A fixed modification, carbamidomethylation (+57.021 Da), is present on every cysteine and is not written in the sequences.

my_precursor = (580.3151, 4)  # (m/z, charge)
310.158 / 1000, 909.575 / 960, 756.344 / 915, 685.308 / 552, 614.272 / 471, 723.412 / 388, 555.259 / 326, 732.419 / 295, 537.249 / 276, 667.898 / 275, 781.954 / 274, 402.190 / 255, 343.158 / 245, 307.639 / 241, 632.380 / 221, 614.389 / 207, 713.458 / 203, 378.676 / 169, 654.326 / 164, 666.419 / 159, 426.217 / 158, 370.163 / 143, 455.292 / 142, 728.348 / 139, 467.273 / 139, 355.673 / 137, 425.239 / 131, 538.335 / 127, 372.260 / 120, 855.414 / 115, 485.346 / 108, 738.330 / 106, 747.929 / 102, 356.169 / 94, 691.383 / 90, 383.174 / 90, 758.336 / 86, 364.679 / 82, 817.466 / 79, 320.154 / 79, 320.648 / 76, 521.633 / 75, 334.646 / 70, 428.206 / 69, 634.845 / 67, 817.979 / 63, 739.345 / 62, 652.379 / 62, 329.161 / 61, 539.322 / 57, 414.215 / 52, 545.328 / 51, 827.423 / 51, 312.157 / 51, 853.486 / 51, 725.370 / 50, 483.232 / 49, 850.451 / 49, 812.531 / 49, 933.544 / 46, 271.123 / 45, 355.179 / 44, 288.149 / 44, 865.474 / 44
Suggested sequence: MRNPDAAVEAK[Biotin]PVVELKPK (strong, 90%)
Modified residues: biotinylation on K11
Error: +1.1 ppm
Matched intensity: 74%
Bonds covered: 14 of 18
Neutral mass: 2317.231 Da
Order not fixed by the main ion series: M1-R2, P4-D5, K17-K19
Assignments: 271.123 b2-NH3, 288.149 b2, 307.639 b5²⁺, 334.646 b6-NH3²⁺, 343.158 b6²⁺, 370.163 b7-NH3²⁺, 372.260 y3, 378.676 b7²⁺, 402.190 b3, 425.239 int. PVVE, 426.217 int. AK[Biotin], 428.206 b8²⁺, 455.292 y8²⁺, 483.232 int. RNPD, 485.346 y4, 521.633 y12³⁺, 537.249 int. EAK[Biotin]-H2O, 555.259 int. EAK[Biotin], 614.272 b5, 614.389 y5, 632.380 y9²⁺, 654.326 int. VEAK[Biotin], 666.419 int. PVVELK, 667.898 y10²⁺, 685.308 b6, 713.458 y6, 723.412 y11-H2O²⁺, 728.348 a7, 732.419 y11²⁺, 738.330 b7-H2O, 756.344 b7, 781.954 y12²⁺, 812.531 y7, 817.466 y13²⁺, 827.423 a8, 855.414 b8, 909.575 y8

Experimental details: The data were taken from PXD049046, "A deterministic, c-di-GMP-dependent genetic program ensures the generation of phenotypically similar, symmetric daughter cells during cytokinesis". The material is from Myxococcus xanthus. The study asks how the diguanylate cyclase DmxA is recruited to the cell division site in Myxococcus xanthus and how its cytokinesis-timed c-di-GMP burst yields phenotypically similar daughter cells. Proximity labelling with miniTurbo-tagged baits (DmxA, FtsK) versus an sfGFP-miniTurbo control was used in cephalexin-treated cells to find divisome partners. Experimental condition: material: cells; treatment: biotin 100 µM and cephalexin 35 µg/ml; time: 4 h; medium: 1% CTT liquid medium; extract: streptavidin enrichment of biotinylated proteins, on-bead tryptic digest. The enzyme used for digestion was trypsin. Note that the data were acquired on Orbitrap Exploris 480 with HCD fragmentation.